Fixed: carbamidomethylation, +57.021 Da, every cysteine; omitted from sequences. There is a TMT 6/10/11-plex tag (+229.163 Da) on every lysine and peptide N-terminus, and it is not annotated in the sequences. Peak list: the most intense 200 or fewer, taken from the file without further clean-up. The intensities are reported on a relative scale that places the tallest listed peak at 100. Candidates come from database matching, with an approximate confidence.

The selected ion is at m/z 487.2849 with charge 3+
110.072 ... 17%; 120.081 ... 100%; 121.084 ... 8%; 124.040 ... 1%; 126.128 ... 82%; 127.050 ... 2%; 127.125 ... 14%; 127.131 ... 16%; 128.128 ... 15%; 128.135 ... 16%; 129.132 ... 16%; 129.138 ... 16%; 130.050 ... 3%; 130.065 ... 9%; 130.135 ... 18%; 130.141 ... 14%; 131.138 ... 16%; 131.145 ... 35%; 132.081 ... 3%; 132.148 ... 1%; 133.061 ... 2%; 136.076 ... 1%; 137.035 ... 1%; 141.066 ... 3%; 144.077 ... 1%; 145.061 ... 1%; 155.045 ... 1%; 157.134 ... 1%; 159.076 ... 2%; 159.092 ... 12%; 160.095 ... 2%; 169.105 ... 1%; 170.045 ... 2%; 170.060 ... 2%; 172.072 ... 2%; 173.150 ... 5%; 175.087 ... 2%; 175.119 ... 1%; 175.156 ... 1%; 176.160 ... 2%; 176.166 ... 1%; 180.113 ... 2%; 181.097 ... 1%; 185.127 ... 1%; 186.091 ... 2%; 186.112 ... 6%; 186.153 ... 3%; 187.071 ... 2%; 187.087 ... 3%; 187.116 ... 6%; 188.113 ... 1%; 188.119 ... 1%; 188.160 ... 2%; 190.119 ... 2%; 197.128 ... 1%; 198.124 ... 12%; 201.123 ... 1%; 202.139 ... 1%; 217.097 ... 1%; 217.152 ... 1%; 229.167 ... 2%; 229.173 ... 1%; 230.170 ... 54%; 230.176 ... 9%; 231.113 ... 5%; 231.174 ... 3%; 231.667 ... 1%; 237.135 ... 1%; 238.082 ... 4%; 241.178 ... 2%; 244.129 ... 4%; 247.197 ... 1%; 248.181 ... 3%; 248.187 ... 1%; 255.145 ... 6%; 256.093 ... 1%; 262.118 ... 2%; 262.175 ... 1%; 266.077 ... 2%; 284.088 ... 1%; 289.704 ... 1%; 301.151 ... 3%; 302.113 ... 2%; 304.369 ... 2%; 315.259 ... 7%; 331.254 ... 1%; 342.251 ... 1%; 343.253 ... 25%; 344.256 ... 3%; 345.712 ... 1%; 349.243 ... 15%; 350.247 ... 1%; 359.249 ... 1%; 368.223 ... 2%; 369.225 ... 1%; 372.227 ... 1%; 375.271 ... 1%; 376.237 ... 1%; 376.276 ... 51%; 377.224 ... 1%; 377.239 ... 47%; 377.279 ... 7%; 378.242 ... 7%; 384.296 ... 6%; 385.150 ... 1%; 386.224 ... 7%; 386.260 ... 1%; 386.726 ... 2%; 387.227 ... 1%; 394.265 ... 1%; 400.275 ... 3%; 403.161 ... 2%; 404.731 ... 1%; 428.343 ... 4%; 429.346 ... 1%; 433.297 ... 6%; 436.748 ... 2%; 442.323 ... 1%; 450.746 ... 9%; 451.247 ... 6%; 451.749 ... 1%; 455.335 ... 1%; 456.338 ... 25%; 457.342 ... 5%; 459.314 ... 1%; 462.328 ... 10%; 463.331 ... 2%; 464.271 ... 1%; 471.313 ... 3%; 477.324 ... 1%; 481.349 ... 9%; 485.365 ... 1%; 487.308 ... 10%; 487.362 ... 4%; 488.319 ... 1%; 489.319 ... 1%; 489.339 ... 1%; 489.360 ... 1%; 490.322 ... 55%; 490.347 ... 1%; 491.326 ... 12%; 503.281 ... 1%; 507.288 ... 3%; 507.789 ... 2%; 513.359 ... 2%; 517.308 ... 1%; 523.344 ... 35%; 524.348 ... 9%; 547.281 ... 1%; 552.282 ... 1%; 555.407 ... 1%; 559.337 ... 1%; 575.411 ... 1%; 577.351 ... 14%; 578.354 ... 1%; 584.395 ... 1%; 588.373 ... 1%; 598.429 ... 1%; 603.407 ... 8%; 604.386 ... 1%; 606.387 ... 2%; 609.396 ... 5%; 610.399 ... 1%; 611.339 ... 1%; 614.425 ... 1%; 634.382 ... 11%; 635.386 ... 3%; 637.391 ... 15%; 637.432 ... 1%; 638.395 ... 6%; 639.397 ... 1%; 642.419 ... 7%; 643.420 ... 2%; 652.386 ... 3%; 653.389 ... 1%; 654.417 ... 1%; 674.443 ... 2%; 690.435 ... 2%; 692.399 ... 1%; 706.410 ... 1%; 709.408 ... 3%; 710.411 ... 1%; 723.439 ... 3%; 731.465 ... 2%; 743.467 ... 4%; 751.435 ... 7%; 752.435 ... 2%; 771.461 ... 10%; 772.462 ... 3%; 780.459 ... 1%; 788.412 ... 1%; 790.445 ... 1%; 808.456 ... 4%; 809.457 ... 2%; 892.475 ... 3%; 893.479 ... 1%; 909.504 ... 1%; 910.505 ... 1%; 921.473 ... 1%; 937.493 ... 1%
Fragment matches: y1 +K 376.28, y2 +F 523.34, y2(2+) 262.18, y3 +E 652.39, y4 +G 709.41, b1 +F 377.24, b2 +I 490.32, b3 +F 637.39, b4 +N 751.44, b5 +G 808.46, b6 +E 937.49, y1-NH3 359.25, y3-H2O 634.38, b5-H2O 790.45, a1 349.24, a2 462.33, a3 609.40, a4 723.44, a5 780.46, a6 909.50, internal-NG-CO 144.08, internal-GE-CO 159.08, internal-NG 172.07, internal-GE 187.07, internal-FN 262.12, Imm-F 120.08, intact tag 230.17, reporter ion 126.13, reporter ion 127.13, reporter ion 127.13, reporter ion 128.13, reporter ion 128.14, reporter ion 129.13, reporter ion 129.14, reporter ion 130.14, reporter ion 130.14, reporter ion 131.14, reporter ion 131.15, Imm-F isotope 121.08, reporter ion isotope 132.15, intact tag isotope 231.17, a1 isotope 350.25, y1 isotope 377.28, b1 isotope 378.24, a2 isotope 463.33, b2 isotope 491.33, y2 isotope 524.35, a3 isotope 610.40, y3-H2O isotope 635.39, b3 isotope 638.40, b3 2nd isotope 639.40, y3 isotope 653.39, y4 isotope 710.41, b4 isotope 752.44, b5 isotope 809.46, a6 isotope 910.51
Best match: FIFNGEFK
Confidence: 99%
Elemental formula: C66[13C]8H108N12[15N]2O16; Precursor mass error: +3.5 ppm; Backbone bonds with an ion: 7 of 7; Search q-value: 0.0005; Neutral mass: 1458.833 Da

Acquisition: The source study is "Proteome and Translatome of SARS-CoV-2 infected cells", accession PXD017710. Derived from Homo sapiens. Sample conditions: run type: fraction series; material: cells; fraction: 7. Proteins were proteolysed with trypsin. Run on Q Exactive HF, fragmented with HCD.